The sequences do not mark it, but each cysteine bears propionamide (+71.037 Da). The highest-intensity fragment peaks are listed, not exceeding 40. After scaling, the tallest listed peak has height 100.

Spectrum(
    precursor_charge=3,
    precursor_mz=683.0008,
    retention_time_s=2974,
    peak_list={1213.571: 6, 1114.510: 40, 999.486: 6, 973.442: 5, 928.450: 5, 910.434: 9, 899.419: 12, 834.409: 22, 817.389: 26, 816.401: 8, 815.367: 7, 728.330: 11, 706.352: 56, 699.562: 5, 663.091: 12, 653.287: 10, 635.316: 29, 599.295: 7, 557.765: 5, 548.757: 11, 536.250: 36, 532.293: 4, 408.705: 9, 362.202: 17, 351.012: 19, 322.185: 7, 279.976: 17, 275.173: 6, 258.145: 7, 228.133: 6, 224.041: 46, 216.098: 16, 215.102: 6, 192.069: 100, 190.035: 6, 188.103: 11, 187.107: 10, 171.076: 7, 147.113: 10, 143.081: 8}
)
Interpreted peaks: y1 147.113; y2 275.173; y3 362.202; y4 536.250; y5 635.316; y6 706.352; y7 834.409; b2 216.098; b5 599.295; b6 728.330; b7 815.367; b8 928.450; b9 999.486; b10 1114.510; b10++ 557.765; b11 1213.571; y2-NH3 258.145; y7-H2O 816.401; y7-NH3 817.389; y7-H2O++ 408.705; b8-H2O 910.434; b10-H2O++ 548.757; a2 188.103; int. DV-CO 187.107; int. DV 215.102; int. VQ 228.133
Best hit: NTFVHESLADVQAVCSQK (confidence 0.99)
PTMs: only the fixed ones
Calculated monoisotopic mass: 2045.9840 Da
Precursor mass error: -1.7 ppm
Explained intensity: 60%
Bonds covered: 14 of 17
Protein: Ribonuclease pancreatic (RNASE1, P61823)
Species: Bos taurus
Precursor neutral mass: 2045.981 Da
Cleavage: one end was not made by the enzyme
Stretches of unproven order: N1-T2, F3-H5

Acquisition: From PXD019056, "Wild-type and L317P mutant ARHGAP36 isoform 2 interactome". Sampled organism(s): Mus musculus. Sample conditions: strain: NIH-3T3; material: fibroblast cells; treatment: retroviral transduction of ARHGAP36-LAP; time: 24 hours after transduction; medium: DMEM with 10% calf serum; extract: LAP tandem affinity purification (anti-GFP and S-protein beads), on-bead digest. Cleaved with trypsin.